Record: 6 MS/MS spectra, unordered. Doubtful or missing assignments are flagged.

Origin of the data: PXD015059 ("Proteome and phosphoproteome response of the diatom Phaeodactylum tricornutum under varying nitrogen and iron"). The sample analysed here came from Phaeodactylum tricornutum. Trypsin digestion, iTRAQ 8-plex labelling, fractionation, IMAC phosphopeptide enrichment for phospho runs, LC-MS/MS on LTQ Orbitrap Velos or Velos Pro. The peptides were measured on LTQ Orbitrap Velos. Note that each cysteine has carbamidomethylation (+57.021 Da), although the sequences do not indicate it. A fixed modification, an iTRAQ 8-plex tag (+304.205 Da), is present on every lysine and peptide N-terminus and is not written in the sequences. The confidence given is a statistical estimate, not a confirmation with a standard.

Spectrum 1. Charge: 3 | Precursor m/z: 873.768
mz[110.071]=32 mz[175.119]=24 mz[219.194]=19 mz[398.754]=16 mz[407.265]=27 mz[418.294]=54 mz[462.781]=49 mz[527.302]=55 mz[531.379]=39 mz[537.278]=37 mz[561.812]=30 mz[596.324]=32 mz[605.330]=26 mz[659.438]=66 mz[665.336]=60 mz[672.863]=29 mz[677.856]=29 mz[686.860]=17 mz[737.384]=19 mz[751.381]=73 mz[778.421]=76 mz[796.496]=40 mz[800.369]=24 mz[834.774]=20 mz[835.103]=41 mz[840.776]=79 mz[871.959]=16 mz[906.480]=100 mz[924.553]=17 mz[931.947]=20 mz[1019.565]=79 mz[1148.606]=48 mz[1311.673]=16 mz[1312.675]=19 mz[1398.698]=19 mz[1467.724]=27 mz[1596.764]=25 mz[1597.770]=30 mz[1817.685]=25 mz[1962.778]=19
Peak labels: 110.071 is immonium H | 175.119 is y1 | 398.754 is b4^2 | 418.294 is b1 | 462.781 is b5^2 | 527.302 is b6^2 | 531.379 is b2 | 537.278 is y4 | 561.812 is b7-H3PO4^2 | 605.330 is b8-H3PO4^2 | 659.438 is b3 | 665.336 is y5 | 686.860 is b9-H3PO4^2 | 751.381 is b10-H3PO4^2 | 778.421 is y6 | 796.496 is b4 | 800.369 is b10^2 | 840.776 is precursor-H3PO4^3 | 871.959 is b12-H3PO4^2 | 906.480 is y7 | 924.553 is b5 | 1019.565 is y8 | 1148.606 is y9 | 1311.673 is y10 | 1312.675 is y10 isotope | 1398.698 is y11 | 1467.724 is y12-H3PO4 | 1596.764 is y13-H3PO4 | 1597.770 is y13-H3PO4 isotope
Putative IDs:
#1 LIQHQES(+79.97)SYEIQLQSFQR isolated at M+1 [probable, 95%]
Molecular formula: C105[13C]7H177N31[15N]O38P | Calculated monoisotopic mass: 2617.2844 Da | Share of listed intensity explained: 81% | Backbone bonds with an ion: 15 of 17 | Precursor neutral mass: 2618.282 Da (M+1 peak)

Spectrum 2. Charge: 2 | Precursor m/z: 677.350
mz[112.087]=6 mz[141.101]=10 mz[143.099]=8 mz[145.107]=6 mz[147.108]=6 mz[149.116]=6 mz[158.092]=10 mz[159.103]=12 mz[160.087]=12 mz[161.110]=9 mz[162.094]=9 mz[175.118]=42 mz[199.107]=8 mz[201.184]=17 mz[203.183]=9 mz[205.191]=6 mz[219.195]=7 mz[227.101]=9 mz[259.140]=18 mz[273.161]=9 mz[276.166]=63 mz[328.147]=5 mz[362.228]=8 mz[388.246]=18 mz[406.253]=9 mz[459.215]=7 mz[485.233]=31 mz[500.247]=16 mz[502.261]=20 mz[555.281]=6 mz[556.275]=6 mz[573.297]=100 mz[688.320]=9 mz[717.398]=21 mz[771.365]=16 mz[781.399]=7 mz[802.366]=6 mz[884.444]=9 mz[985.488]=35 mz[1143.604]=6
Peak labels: 112.087 is immonium R-NH3 | 158.092 is y1-NH3 | 175.118 is y1 | 199.107 is internal PE-CO | 227.101 is internal PE | 259.140 is y2-NH3 | 276.166 is y2 | 328.147 is internal PET | 406.253 is b1 | 485.233 is y4-NH3 | 502.261 is y4 | 555.281 is y5-H2O | 556.275 is y5-NH3 | 573.297 is y5 | 688.320 is y6 | 717.398 is b4-CH4SO | 771.365 is y7-CH4SO | 781.399 is b4 | 884.444 is y8-CH4SO
Putative IDs:
#1 TLM(+15.99)DAPETR [secure, 99%]
Molecular formula: C49[13C]7H96N15[15N]O20S | Calculated monoisotopic mass: 1352.6913 Da | Share of listed intensity explained: 64% | Backbone bonds with an ion: 6 of 8 | Precursor neutral mass: 1352.685 Da

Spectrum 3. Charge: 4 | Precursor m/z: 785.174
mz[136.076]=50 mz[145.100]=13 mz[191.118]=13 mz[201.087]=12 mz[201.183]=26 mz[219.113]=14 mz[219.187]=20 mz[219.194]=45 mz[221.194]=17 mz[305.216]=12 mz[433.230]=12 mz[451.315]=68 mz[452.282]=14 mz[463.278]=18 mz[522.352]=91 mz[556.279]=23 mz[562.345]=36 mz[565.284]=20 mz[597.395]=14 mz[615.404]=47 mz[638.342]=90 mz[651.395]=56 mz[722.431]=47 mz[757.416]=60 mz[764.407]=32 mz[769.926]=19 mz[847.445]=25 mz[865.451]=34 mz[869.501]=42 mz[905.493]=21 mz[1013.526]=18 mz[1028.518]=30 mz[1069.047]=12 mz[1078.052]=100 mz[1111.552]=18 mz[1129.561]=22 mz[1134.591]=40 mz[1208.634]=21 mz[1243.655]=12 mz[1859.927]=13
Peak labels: 136.076 is immonium Y | 191.118 is internal FA-CO | 201.087 is internal AE | 219.113 is internal FA | 305.216 is cleaved tag | 451.315 is y1 | 463.278 is b2 | 522.352 is y2 | 562.345 is b3 | 651.395 is y3 | 722.431 is y4 | 764.407 is b5 | 847.445 is b6-H2O | 865.451 is b6 | 869.501 is y5 | 905.493 is b11^2 | 1013.526 is b13^2 | 1028.518 is b7 | 1069.047 is b14-H2O^2 | 1078.052 is b14^2 | 1111.552 is b8-H2O | 1129.561 is b8 | 1134.591 is b15^2 | 1243.655 is b17^2
Putative IDs:
#1 SAVSDTYTFTKSEEIFAEAK isolated at M+1 [secure, 99%]
Molecular formula: C120[13C]21H222N31[15N]3O45 | Calculated monoisotopic mass: 3135.6744 Da | Share of listed intensity explained: 64% | Backbone bonds with an ion: 14 of 19 | Precursor neutral mass: 3136.667 Da (M+1 peak)

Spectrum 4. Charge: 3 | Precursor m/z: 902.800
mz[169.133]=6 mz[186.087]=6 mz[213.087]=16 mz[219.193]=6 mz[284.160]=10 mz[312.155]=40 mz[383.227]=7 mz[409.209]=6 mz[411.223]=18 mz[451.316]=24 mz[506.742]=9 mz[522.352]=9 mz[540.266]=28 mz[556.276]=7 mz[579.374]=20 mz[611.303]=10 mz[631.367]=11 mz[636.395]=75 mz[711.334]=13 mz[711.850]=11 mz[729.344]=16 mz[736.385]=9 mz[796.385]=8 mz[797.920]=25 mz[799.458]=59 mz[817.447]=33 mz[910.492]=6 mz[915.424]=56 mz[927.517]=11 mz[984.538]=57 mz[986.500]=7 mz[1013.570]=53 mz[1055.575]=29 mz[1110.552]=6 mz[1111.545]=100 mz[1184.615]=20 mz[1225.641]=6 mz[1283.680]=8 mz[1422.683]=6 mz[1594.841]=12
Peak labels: none
Putative IDs: none found
Precursor neutral mass: 2705.378 Da

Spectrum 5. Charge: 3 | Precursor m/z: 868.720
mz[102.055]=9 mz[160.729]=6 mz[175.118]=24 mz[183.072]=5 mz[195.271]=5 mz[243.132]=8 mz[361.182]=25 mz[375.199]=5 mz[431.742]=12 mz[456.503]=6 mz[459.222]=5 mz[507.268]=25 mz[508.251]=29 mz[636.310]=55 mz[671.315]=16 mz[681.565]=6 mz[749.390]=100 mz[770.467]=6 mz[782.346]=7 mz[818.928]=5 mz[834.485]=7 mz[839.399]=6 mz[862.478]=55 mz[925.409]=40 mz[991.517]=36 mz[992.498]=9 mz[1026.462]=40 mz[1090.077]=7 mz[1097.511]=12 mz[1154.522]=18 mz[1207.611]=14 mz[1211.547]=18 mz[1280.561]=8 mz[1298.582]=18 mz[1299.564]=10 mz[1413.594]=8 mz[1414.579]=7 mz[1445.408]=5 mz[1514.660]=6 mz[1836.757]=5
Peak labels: none
Putative IDs: no peptide assigned
Precursor neutral mass: 2603.138 Da

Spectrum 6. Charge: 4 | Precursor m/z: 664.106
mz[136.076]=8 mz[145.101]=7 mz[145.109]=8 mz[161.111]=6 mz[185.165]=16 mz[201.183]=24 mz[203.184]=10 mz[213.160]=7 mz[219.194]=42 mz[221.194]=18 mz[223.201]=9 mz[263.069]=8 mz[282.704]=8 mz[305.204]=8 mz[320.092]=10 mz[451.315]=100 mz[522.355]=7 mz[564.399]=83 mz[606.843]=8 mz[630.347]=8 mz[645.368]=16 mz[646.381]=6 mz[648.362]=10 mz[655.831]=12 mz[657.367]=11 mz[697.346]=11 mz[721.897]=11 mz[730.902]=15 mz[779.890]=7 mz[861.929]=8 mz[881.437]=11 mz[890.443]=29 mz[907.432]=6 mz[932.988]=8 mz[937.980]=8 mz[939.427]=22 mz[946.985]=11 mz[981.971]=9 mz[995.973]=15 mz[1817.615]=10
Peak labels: 185.165 is internal IV-CO | 213.160 is internal IV | 263.069 is internal M(+15.99)D | 282.704 is y2^2 | 320.092 is internal M(+15.99)DG | 451.315 is y1 | 564.399 is y2 | 606.843 is b6-H3PO4^2 | 655.831 is b6^2 | 657.367 is b7-H3PO4^2 | 697.346 is b7-H2O^2 | 730.902 is b8-H3PO4^2 | 779.890 is b8^2 | 861.929 is b10-H3PO4^2 | 890.443 is b11-H3PO4^2 | 939.427 is b11^2 | 946.985 is b12-H3PO4^2 | 995.973 is b12^2
Putative IDs:
#1 GS(+79.97)SFDKTFM(+15.99)DGIVIK [uncertain, 50%]
#2 GSS(+79.97)FDKTFM(+15.99)DGIVIK [uncertain, 45%]
The doubt is over which residue is modified.
Precursor neutral mass: 2652.395 Da